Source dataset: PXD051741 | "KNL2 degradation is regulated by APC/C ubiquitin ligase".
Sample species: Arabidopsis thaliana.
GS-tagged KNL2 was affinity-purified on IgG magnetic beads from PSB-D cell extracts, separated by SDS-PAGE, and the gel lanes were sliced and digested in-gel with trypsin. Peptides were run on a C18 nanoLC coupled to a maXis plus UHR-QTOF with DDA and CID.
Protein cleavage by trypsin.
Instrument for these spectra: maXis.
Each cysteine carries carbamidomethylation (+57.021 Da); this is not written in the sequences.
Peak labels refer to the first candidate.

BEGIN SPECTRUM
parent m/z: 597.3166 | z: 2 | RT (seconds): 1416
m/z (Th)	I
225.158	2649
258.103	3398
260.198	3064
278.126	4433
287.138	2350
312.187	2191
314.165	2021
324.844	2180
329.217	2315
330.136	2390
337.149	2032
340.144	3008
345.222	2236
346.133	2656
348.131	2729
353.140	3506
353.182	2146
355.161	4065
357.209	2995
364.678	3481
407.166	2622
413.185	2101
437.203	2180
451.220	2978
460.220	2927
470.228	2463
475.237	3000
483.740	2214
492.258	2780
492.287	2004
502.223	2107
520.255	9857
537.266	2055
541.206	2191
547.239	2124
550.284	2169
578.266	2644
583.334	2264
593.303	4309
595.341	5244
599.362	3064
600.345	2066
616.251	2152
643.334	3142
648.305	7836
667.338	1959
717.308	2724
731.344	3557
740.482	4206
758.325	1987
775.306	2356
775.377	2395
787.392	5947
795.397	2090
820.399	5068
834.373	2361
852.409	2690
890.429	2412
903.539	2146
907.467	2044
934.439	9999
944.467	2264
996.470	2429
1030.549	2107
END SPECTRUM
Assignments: 260.198 [y2] | 278.126 [b2] | 287.138 [int(TAN)] | 357.209 [y3-NH3] | 407.166 [b3] | 492.258 [a4] | 520.255 [b4] | 648.305 [b5] | 731.344 [b6-H2O] | 820.399 [b7] | 934.439 [b8] | 1030.549 [y9]
Possible sequences: {"(+26)-HNEIQTANIK": "more likely than not, 75%", "anything else": "less likely, 25%"}
Neutral mass: 1192.619 Da